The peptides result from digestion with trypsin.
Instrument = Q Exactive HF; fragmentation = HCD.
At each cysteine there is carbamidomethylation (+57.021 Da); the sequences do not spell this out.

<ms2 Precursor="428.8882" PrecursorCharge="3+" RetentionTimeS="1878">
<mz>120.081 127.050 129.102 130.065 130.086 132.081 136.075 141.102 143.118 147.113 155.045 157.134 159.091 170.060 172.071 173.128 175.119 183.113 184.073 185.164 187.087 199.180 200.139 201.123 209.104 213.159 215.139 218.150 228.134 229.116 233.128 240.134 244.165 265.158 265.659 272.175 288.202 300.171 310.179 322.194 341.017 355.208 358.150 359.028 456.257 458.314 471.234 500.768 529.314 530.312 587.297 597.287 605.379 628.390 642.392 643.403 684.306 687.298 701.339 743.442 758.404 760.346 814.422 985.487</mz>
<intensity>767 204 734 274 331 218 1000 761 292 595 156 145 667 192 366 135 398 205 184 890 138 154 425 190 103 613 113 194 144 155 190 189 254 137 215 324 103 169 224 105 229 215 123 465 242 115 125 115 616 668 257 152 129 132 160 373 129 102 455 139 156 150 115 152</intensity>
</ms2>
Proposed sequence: LWGNINMTHAK
How sure: secure
Modified residues: none; Chemical formula: C57H89N17O15S; Theoretical neutral mass: 1283.6445 Da; Precursor error: -1.3 ppm; Explained intensity: 30%; Bond coverage: 8 of 10; Stretches of unproven order: L1-W2, G3-N4
Annotation: 129.102 [y(1)-H2O] | 130.086 [y(1)-NH3] | 147.113 [y(1)] | 159.091 [imm W] | 200.139 [y(2)-H2O] | 201.123 [y(2)-NH3] | 218.150 [y(2)] | 272.175 [a(2)] | 300.171 [b(2)] | 355.208 [y(3)] | 358.150 [WGN internal] | 456.257 [y(4)] | 471.234 [b(4)] | 587.297 [y(5)] | 684.306 [y(6)-NH3] | 701.339 [y(6)] | 814.422 [y(7)] | 985.487 [y(9)]